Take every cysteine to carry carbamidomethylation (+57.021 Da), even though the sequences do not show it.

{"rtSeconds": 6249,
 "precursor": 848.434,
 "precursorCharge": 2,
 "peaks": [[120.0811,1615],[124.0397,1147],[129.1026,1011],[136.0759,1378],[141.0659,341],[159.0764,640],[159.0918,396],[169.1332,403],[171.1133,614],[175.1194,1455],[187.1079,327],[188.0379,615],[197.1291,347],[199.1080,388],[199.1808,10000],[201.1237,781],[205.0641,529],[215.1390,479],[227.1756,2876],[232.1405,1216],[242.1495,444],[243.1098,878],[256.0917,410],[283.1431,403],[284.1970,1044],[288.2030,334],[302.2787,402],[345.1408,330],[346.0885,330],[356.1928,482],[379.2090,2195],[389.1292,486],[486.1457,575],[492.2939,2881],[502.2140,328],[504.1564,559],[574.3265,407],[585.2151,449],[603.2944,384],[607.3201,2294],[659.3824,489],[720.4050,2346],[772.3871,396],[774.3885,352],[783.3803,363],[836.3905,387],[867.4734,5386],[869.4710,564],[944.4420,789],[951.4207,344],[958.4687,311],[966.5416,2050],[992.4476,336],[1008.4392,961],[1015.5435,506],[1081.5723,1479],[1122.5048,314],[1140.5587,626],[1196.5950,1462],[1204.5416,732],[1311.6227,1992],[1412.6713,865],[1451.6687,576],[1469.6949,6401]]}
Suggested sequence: LIGTDDDVFLDIFGR [secure, 99%]
PTMs: none
Formula: C77H118N18O25
Theoretical neutral mass: 1694.8516 Da
Backbone bonds with an ion: 13 of 14
From protein: Annexin (Esi_0133_0048, D7FJE4)
Fragment ions: 175.1194 is y1; 232.1405 is y2; 379.2090 is y3; 492.2939 is y4; 607.3201 is y5; 720.4050 is y6; 867.4734 is y7; 966.5416 is y8; 1081.5723 is y9; 1196.5950 is y10; 1311.6227 is y11; 1412.6713 is y12; 1469.6949 is y13; 227.1756 is b2; 284.1970 is b3; 1451.6687 is y13-H2O; 783.3803 is y14-NH3^2; 199.1808 is a2; 141.0659 is int GT-H2O; 159.0764 is int GT; 171.1133 is int IG; 346.0885 is int DDD; 389.1292 is int GTDD; 120.0811 is immonium F

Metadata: The biological source of the sample is Ectocarpus siliculosus. Experimental condition: strain: Ec32; material: histones from isolated nuclei; extract: acid-extracted histones, SDS-PAGE gel band, protease digest. Proteins were digested with trypsin. MS2 spectra: HCD, acquired on Q Exactive HF-X.